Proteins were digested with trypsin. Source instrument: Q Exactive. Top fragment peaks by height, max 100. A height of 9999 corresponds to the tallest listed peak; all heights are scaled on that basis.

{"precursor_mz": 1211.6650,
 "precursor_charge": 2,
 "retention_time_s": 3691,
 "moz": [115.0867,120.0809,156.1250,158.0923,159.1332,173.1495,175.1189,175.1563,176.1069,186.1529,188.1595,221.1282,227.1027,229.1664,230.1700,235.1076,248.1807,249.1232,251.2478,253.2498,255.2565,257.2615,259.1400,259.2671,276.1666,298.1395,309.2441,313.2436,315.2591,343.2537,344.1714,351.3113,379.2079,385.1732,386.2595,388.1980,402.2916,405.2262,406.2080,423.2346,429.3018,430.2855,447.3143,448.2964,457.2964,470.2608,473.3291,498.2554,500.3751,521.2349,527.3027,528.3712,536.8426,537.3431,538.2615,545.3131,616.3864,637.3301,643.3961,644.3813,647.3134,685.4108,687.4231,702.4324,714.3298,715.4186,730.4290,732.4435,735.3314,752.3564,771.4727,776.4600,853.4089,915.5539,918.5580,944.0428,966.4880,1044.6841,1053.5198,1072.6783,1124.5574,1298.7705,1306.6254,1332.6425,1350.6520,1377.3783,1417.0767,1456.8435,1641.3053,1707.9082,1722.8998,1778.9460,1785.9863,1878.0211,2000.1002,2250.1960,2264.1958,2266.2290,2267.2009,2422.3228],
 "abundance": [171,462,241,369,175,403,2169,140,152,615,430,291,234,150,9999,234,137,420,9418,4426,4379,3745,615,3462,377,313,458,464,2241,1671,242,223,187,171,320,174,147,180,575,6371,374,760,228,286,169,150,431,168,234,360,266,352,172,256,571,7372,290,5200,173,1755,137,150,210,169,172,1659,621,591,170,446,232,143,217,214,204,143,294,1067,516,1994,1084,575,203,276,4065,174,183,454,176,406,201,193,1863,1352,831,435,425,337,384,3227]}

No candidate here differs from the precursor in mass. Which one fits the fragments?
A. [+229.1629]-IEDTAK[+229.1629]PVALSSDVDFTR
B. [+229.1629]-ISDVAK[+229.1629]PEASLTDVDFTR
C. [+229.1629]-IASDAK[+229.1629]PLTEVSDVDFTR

Final answer: B, [+229.1629]-ISDVAK[+229.1629]PEASLTDVDFTR.

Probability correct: 0.99
Annotation:
tag ion	230.1700
b3	545.3131
y3	423.2346
y5	637.3301
y12	1350.6520
prec	2422.3228
a1	315.2591
y1	175.1189
b6	1072.6783
b13	1785.9863
b4	644.3813
b1	343.2537
b5	715.4186
y15	1878.0211
y10	1124.5574
a6	1044.6841
b15	2000.1002
b2	430.2855
y2-NH3	259.1400
y3-NH3	406.2080
b8	1298.7705
y4	538.2615
y9	1053.5198
imm(F)	120.0809
b10	1456.8435
y6	752.3564
internal FT	249.1232
y13	1707.9082
y2	276.1666
internal AK[+229.1629]	429.3018
y1-NH3	158.0923
y4-NH3	521.2349
internal VAK[+229.1629]	528.3712
internal PEA	298.1395
y8	966.4880
internal FT-CO	221.1282
a4	616.3864
y12-H2O	1332.6425
b3-H2O	527.3027
internal PE	227.1027
y7	853.4089
a5	687.4231
y14	1778.9460
y3-H2O	405.2262
internal DVAK[+229.1629]	643.3961
internal PEAS	385.1732
y6-NH3	735.3314
internal PEASL	498.2554
b9++	685.4108
a2	402.2916
b11-H2O++	776.4600